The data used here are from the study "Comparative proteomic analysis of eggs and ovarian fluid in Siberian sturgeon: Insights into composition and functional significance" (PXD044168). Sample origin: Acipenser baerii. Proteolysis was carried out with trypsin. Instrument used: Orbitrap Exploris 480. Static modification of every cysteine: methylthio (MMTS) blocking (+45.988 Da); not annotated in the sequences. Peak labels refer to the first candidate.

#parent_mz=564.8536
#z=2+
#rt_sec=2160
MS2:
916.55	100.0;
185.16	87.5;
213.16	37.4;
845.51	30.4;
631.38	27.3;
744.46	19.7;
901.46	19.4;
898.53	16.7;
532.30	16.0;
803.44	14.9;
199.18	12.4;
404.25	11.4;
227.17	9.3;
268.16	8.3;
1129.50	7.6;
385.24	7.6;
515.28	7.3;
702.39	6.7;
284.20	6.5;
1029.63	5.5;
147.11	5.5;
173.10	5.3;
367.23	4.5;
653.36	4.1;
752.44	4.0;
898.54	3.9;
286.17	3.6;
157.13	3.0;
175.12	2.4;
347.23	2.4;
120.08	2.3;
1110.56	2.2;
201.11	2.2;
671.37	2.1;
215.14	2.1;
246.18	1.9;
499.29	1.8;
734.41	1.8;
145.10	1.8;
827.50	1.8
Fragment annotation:
147.11	y1
246.18	y2
347.23	y3
404.25	y4
532.30	y5
631.38	y6
744.46	y7
845.51	y8
916.55	y9
1029.63	y10
213.16	b2
284.20	b3
385.24	b4
515.28	y5-NH3
827.50	y8-H2O
898.54	y9-H2O
367.23	b4-H2O
185.16	a2
268.16	internal LAT-H2O
286.17	internal LAT
What it could be:
#1 VLATLVQGTVK: 99%
Molecular formula: C51H93N13O15; Theoretical neutral mass: 1127.6914 Da; Precursor error: +1.1 ppm; Backbone bonds with an ion: 10 of 10; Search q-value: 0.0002; From protein: Y-box-binding protein 2-B-like isoform X1 (ybx2-a, A0AAD8CPE4)